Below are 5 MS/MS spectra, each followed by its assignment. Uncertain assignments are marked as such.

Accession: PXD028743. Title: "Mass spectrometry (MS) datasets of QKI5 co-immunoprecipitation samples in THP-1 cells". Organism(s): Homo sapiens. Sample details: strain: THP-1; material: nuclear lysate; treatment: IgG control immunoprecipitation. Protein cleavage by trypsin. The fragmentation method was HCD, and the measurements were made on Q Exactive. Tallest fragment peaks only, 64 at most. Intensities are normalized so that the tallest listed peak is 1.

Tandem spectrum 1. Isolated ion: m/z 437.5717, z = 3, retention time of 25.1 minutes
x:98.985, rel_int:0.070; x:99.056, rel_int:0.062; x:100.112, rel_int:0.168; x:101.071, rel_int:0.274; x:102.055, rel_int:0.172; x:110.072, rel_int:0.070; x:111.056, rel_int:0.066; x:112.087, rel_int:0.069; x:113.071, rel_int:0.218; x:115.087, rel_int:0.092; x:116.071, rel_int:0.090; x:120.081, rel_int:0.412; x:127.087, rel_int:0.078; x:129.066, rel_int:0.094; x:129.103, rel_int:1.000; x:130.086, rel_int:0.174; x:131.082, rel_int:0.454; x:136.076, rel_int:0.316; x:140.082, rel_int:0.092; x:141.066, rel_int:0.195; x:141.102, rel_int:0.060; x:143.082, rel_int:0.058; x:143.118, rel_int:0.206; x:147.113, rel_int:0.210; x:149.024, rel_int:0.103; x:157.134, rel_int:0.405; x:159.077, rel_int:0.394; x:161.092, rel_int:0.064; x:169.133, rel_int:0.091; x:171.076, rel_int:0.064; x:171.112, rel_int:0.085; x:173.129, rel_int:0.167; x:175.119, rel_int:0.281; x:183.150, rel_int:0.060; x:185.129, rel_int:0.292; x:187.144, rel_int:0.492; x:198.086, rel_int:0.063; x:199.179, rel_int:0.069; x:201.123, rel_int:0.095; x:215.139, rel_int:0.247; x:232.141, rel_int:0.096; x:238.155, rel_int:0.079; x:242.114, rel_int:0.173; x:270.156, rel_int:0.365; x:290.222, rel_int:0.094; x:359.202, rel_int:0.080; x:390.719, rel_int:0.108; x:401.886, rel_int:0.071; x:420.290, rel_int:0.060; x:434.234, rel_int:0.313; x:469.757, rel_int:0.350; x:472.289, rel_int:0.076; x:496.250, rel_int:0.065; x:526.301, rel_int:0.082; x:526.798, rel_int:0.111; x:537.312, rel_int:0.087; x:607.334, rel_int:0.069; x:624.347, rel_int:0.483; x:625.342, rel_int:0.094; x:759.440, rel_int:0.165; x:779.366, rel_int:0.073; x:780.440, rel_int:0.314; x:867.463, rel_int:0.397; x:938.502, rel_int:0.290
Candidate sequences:
1. ASTLASGVSSRFK (prob. 0.99)
Peak labels:
112.09  Imm-R-17
120.08  Imm-F
129.10  y1-18
130.09  y1-17
131.08  a2
141.07  b2-18
147.11  y1
159.08  b2
242.11  b3-18
390.72  y7(2+)
434.23  y8(2+)
469.76  y9(2+)
526.30  y10(2+)
537.31  y4
624.35  y5
780.44  y7
867.46  y8
938.50  y9

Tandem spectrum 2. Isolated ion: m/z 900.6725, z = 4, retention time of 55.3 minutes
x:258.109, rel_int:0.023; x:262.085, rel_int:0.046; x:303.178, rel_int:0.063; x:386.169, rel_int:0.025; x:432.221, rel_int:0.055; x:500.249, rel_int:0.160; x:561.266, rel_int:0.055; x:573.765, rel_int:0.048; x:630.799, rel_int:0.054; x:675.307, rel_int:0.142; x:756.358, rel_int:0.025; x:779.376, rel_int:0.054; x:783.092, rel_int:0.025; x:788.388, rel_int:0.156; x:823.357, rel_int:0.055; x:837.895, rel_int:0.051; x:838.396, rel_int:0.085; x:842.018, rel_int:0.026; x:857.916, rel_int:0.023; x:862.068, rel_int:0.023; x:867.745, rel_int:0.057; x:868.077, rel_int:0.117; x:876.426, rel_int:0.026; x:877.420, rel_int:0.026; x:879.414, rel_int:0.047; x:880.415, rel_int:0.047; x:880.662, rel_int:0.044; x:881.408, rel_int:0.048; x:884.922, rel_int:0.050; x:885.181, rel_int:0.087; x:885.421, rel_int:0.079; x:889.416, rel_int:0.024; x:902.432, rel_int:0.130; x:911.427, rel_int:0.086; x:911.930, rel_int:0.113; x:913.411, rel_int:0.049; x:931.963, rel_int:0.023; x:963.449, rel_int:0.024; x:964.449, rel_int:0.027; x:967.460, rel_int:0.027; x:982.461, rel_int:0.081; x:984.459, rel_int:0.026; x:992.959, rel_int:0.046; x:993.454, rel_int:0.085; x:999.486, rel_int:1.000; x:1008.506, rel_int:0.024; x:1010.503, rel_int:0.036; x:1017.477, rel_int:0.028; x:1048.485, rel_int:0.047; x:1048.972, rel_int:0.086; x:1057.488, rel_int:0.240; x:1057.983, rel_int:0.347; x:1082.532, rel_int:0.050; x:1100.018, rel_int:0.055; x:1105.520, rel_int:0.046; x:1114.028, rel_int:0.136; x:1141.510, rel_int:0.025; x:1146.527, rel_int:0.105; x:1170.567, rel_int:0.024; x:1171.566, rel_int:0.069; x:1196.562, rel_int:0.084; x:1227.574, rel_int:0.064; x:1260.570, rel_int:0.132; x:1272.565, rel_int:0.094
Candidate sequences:
1. ADAQQNKFNKDQQSAFYEILNM(ox)PNLNEEQR (prob. 0.99)
Peak labels:
258.11  b3
262.09  int. NM(ox)
303.18  y2
386.17  b4
432.22  y3
500.25  y8(2+)
561.27  y4
573.77  y9(2+)
630.80  b11(2+)
675.31  y5
756.36  b7
788.39  y6
837.90  b15(2+)
838.40  b15(2+) iso1
867.75  b22(3+)
868.08  b22(3+) iso1
881.41  y14-17(2+)
885.42  b8-18
902.43  y7
911.43  b16(2+)
911.93  b16(2+) iso1
963.45  y15(2+)
982.46  y8-17
984.46  b17-17(2+)
992.96  b17(2+)
993.45  b17(2+) iso1
999.49  y8
1017.48  b9
1048.49  b18-18(2+)
1048.97  b18-17(2+)
1057.49  b18(2+)
1057.98  b18(2+) iso1
1105.52  b19-17(2+)
1114.03  b19(2+)
1146.53  y9
1170.57  b20(2+)
1196.56  y10-64
1227.57  b21(2+)
1260.57  y10

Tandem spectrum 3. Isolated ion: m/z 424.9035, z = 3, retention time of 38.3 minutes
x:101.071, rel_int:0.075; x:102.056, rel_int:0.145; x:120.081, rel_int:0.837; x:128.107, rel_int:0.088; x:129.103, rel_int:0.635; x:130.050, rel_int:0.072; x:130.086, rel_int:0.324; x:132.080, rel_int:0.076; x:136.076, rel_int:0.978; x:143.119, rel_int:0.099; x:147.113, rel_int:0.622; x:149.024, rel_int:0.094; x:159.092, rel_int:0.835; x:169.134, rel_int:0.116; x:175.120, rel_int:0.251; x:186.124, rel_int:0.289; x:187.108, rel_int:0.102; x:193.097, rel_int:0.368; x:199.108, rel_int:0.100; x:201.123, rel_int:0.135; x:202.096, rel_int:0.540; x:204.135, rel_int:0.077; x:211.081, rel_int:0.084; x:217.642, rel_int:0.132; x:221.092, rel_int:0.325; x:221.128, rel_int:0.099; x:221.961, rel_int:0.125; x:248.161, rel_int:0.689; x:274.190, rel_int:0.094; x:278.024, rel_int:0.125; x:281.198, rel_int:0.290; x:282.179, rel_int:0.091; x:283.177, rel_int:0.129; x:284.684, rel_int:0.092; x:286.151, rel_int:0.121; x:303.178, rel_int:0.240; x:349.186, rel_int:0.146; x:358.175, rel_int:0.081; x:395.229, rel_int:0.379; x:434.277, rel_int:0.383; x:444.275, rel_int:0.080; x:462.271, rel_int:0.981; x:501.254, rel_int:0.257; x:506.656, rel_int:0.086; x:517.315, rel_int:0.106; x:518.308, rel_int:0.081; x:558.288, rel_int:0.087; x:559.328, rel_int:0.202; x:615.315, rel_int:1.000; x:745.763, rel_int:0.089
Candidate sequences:
1. GKIYPVGYFTK (prob. 0.99)
Peak labels:
120.08  Imm-F
129.10  y1-18
130.09  y1-17
136.08  Imm-Y
147.11  y1
186.12  b2
193.10  int. GY-28
221.09  int. GY
248.16  y2
281.20  b3-18
282.18  b3-17
349.19  y6-17(2+)
395.23  y3
434.28  a4
462.27  b4
558.29  y4
559.33  b5
615.32  y5

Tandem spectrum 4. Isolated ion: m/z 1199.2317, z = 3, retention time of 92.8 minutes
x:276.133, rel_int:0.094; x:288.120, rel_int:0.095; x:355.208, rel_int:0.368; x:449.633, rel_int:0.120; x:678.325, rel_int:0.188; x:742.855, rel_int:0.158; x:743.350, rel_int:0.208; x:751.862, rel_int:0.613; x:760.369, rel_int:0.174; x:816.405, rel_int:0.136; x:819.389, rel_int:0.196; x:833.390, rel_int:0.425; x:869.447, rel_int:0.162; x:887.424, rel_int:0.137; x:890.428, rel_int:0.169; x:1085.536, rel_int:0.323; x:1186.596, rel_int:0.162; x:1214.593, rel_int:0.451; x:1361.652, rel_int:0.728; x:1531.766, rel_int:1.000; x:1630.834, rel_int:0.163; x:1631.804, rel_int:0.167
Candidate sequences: unidentified

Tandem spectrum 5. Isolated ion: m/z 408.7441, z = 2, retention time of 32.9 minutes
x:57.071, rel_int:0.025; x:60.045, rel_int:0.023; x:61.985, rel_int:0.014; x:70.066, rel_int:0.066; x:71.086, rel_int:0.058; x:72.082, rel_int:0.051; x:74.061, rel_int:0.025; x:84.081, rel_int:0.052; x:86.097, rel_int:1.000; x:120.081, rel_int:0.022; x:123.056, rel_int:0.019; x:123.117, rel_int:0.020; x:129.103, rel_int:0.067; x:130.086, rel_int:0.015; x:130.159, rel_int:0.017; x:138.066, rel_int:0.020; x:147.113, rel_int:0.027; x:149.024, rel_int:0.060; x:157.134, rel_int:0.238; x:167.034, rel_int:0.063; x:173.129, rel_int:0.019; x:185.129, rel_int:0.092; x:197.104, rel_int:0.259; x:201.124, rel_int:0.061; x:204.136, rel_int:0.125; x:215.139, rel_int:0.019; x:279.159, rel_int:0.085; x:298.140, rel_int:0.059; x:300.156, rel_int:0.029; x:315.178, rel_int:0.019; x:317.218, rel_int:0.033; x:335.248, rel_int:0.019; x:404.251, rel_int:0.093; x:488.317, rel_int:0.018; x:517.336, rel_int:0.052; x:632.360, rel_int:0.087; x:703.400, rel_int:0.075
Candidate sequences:
1. LADISLGK (prob. 0.98)
Peak labels:
60.05  Imm-S
84.08  Imm-K-17
86.10  Imm-L/I
129.10  y1-18
130.09  y1-17
147.11  y1
157.13  a2
173.13  int. IS-28
185.13  b2
201.12  int. IS
204.14  y2
300.16  b3
317.22  y3
404.25  y4
517.34  y5
632.36  y6
703.40  y7